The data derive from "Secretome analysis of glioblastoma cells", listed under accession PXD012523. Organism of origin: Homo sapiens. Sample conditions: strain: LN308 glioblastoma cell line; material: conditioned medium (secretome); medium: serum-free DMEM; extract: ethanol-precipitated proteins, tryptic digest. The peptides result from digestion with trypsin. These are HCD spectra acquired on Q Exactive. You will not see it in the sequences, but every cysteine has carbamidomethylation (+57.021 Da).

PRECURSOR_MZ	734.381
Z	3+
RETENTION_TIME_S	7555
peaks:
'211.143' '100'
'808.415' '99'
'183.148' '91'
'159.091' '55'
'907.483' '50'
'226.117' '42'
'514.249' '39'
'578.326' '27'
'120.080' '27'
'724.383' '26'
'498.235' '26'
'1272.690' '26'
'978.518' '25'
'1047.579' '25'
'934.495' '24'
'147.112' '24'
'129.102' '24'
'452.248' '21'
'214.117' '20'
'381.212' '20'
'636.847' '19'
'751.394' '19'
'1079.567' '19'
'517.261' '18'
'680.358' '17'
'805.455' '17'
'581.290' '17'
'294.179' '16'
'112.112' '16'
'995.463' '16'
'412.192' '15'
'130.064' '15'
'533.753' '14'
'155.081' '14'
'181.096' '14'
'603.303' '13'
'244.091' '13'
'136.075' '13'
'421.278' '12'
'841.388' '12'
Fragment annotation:
- y1, 147.112
- y2, 294.179
- y3, 381.212
- y4, 452.248
- y5, 581.290
- y6, 680.358
- y7, 751.394
- y8, 808.415
- y9, 907.483
- y10, 978.518
- y11, 1079.567
- b2, 211.143
- b4, 421.278
- b7, 724.383
- y1-18, 129.102
- a1, 112.112
- a2, 183.148
- internal PITSD, 514.249
- immonium F, 120.080
Shortlist:
1) [Delta:H(2)C(2)]-LAPITSDPTEATAVGAVEASFK 0.85
2) none of these 0.15
Modified residues: an acetaldehyde adduct on the N-terminus
Matched intensity: 60%
Cleavages seen: 14 of 21
Species: Homo sapiens
Neutral mass: 2200.121 Da
Order taken from the database: L1-A2, P3-I4, T5-D7, P8-A11